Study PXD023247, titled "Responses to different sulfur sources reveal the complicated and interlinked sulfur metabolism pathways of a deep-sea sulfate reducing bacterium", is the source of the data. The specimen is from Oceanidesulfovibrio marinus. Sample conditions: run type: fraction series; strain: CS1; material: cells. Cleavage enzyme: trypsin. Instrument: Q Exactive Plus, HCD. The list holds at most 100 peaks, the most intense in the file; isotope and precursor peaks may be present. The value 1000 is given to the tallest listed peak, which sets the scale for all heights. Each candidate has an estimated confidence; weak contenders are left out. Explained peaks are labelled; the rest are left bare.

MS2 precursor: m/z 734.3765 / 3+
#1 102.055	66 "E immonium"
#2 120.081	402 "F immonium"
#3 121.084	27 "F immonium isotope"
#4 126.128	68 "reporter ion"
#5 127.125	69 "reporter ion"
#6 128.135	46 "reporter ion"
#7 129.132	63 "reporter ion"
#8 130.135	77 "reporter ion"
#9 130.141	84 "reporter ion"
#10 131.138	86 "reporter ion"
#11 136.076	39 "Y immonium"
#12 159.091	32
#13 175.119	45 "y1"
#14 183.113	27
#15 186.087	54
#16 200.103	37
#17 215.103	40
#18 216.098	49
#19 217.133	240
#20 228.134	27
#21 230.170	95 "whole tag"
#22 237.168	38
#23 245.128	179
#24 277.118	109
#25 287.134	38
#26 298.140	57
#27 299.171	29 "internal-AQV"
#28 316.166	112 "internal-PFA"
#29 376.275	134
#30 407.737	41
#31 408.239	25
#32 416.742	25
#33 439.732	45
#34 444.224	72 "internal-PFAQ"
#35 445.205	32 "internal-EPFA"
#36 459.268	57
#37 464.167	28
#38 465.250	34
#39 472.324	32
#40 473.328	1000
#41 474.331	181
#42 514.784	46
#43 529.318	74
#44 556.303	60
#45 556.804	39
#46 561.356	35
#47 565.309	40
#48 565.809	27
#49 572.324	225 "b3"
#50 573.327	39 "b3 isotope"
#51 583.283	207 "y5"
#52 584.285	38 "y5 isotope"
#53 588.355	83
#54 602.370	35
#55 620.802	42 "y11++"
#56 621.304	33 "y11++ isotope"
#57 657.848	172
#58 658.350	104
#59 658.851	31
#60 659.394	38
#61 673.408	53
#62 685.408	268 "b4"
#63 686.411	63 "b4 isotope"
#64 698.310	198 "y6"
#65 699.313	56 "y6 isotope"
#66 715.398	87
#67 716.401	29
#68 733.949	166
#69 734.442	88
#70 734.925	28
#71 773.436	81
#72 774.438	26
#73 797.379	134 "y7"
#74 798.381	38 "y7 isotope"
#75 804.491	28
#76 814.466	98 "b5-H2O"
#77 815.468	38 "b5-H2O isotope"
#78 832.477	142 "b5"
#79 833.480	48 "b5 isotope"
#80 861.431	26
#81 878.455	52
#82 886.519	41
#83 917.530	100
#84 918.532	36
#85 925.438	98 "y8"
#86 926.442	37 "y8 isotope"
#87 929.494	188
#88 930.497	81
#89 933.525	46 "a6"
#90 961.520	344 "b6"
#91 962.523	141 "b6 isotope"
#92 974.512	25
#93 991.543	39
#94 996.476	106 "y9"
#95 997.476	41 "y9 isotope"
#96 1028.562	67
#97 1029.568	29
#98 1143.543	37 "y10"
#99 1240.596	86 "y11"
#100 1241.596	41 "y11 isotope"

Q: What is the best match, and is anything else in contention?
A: [TMT6plex]-LNDIFEPFAQVDGSYTR
Est. probability: 99%

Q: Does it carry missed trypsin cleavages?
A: Missed sites: 0.

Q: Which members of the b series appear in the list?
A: b3, b4, b5 and b6.

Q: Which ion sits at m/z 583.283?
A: m/z 583.283: y5, the last 5 residues (GSYTR), charge 1+.